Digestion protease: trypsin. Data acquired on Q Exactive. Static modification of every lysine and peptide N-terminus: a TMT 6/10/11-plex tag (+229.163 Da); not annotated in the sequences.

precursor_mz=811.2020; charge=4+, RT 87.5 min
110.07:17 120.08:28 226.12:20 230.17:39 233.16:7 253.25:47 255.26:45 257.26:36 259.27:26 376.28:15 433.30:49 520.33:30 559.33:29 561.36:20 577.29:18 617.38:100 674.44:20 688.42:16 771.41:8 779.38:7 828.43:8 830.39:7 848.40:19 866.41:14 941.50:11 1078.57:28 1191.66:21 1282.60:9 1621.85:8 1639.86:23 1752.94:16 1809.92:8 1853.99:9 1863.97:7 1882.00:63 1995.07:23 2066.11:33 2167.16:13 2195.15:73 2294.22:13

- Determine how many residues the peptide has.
  24 residues in total.

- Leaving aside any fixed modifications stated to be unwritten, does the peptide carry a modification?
  No.

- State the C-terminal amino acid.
  Lysine (K).

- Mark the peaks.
  - 120.08: F immonium
- 230.17: tag ion
- 376.28: y1
- 433.30: y2
- 520.33: y3
- 577.29: b3
- 617.38: y4
- 688.42: y5
- 779.38: b5
- 848.40: b6-H2O
- 866.41: b6
- 941.50: b13^2
- 1282.60: b10
- 1621.85: b11-H2O
- 1639.86: b11
- 1752.94: b12
- 1853.99: a13
- 1863.97: b13-H2O
- 1882.00: b13
- 1995.07: b14
- 2066.11: b15
- 2167.16: a16
- 2195.15: b16
- 2294.22: b17

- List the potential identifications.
  TMDTTSLTSDKLELAEVFLAPSGK
Chance of being right: 99%

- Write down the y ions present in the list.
  y1, y2, y3, y4 and y5.